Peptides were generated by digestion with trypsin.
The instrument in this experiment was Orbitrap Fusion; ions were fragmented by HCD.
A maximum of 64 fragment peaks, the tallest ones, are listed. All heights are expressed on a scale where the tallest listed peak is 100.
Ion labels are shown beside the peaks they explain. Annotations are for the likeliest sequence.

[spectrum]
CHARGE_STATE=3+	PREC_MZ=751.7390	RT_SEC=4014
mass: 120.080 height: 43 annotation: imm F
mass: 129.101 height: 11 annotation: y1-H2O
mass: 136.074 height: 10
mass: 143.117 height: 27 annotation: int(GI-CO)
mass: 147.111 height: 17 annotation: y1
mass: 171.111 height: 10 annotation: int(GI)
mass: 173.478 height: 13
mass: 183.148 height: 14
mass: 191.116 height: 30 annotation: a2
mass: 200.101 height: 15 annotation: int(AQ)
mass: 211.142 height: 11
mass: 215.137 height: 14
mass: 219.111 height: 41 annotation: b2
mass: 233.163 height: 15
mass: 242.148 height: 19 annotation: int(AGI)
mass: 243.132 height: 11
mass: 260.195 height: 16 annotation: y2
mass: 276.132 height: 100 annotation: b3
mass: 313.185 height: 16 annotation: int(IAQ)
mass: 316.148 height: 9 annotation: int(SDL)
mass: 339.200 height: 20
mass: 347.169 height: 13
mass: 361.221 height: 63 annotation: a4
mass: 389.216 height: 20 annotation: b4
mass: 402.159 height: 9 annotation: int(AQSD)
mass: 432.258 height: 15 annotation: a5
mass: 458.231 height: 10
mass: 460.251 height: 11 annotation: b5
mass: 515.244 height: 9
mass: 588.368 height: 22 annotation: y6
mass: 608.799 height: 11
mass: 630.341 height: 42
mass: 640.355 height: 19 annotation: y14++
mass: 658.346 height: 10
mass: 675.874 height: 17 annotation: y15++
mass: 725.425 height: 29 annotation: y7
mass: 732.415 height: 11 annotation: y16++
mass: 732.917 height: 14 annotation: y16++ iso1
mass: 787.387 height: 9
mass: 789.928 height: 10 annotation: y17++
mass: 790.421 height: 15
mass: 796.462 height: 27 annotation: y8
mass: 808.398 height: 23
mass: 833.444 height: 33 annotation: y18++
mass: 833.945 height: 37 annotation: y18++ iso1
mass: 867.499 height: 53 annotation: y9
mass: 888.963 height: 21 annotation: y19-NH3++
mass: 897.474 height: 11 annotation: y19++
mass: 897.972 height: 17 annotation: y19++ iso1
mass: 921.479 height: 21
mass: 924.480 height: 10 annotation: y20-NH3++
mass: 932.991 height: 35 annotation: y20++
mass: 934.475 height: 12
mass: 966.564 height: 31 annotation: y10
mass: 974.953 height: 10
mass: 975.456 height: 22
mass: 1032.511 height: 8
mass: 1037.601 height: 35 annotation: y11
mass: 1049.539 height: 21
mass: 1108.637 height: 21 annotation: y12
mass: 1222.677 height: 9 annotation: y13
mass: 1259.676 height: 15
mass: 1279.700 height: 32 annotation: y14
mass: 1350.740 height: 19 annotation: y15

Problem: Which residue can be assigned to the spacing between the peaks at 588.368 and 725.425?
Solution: The spacing comes out at 137.057. That corresponds to histidine (H), residue mass 137.059.

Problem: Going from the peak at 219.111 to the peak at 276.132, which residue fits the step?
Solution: The match is glycine (G): gap 57.021, residue mass 57.021.

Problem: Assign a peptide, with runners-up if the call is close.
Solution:
1. FAGIAQSDLAGNAAVAAHGATVLK (99%)
Probably mixed in: IEPLQISSLSEASK (2+), giving 243.132 b2 | 808.398 y8 | 921.479 y9 | 1049.539 y10 | 1259.676 y12